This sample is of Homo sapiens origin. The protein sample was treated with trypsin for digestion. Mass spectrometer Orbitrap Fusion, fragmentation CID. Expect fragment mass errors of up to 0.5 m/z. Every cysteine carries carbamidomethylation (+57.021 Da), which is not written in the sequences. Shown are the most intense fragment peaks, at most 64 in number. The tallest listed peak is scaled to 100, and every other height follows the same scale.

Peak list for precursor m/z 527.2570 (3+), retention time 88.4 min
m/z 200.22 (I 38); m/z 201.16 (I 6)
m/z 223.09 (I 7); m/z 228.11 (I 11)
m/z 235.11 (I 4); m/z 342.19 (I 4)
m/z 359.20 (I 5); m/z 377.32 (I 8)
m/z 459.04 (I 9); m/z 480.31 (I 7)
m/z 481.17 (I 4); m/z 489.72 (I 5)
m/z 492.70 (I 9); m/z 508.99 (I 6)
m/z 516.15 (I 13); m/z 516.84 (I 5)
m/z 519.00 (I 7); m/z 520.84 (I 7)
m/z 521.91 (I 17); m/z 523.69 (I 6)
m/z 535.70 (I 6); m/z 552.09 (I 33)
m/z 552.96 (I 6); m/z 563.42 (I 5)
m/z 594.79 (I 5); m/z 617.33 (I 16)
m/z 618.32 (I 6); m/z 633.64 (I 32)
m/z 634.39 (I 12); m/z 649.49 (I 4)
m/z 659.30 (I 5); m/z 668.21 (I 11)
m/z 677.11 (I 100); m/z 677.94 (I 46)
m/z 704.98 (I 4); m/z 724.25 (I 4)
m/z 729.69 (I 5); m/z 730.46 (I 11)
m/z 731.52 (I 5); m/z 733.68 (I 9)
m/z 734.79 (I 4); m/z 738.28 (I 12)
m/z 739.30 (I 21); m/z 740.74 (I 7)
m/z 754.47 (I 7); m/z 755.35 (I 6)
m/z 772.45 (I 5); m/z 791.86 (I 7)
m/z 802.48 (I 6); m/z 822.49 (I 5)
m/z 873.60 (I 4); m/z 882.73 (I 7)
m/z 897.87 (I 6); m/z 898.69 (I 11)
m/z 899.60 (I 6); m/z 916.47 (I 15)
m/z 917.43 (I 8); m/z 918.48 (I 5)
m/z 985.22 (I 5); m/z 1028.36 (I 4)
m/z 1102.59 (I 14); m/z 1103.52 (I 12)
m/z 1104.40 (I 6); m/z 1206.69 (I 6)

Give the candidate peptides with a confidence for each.
NLSYGEWLHGFEK (confidence 99%)

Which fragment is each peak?
| m/z | ion |
|---|---|
| 200.22 | a2 |
| 228.11 | b2 |
| 459.04 | y7++ |
| 480.31 | y4 |
| 552.09 | y9++ |
| 617.33 | y5 |
| 618.32 | y5 iso1 |
| 633.64 | y10++ |
| 677.11 | y11++ |
| 730.46 | y6 |
| 731.52 | y6 iso1 |
| 733.68 | y12++ |
| 916.47 | y7 |
| 917.43 | y7 iso1 |
| 1102.59 | y9 |